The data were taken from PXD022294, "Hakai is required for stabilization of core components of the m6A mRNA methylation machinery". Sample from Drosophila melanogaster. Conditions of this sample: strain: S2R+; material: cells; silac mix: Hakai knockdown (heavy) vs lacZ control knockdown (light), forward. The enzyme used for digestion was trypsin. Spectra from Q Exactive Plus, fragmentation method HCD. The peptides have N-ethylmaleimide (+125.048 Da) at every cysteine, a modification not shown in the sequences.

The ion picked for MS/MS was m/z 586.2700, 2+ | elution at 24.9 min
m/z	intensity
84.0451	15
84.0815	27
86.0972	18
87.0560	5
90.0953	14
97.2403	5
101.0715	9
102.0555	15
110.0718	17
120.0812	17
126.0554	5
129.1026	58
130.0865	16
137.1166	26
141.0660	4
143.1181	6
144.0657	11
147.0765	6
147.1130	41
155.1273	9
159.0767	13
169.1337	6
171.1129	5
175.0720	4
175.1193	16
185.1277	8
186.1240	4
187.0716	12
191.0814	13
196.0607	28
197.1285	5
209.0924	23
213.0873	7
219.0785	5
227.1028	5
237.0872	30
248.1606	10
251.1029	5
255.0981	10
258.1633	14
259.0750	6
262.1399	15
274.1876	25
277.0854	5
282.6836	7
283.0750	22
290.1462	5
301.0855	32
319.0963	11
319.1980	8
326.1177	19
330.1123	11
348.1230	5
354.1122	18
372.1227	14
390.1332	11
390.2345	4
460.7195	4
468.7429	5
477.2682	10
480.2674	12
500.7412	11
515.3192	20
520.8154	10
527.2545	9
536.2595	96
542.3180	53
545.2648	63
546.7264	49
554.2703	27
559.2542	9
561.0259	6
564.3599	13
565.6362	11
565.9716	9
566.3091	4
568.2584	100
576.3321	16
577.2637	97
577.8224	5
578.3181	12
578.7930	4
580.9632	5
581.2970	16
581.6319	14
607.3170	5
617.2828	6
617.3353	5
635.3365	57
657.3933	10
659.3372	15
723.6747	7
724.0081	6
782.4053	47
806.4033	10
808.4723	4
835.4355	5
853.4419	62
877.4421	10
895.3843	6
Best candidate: [Acetyl]-EM[Oxidation]AFGTSKDK (85%)
Chemical formula: C49H78N12O19S
Mass error: +2.4 ppm
Intensity explained: 37%
Residues whose order the peaks leave open: none
Assignments: 84.0451 (imm. E-18), 84.0815 (imm. K-17), 102.0555 (imm. E), 120.0812 (imm. F), 129.1026 (y1-18), 130.0865 (y1-17), 144.0657 (a1), 147.1130 (y1), 255.0981 (b2-64), 262.1399 (y2), 301.0855 (b2-18), 319.0963 (b2), 372.1227 (b3-18), 390.1332 (b3), 390.2345 (y3), 468.7429 (y9-64^2), 477.2682 (y4), 500.7412 (y9^2), 554.2703 (parent-64^2), 577.2637 (parent-18^2), 578.3181 (y5), 635.3365 (y6), 782.4053 (y7), 835.4355 (y8-18), 853.4419 (y8)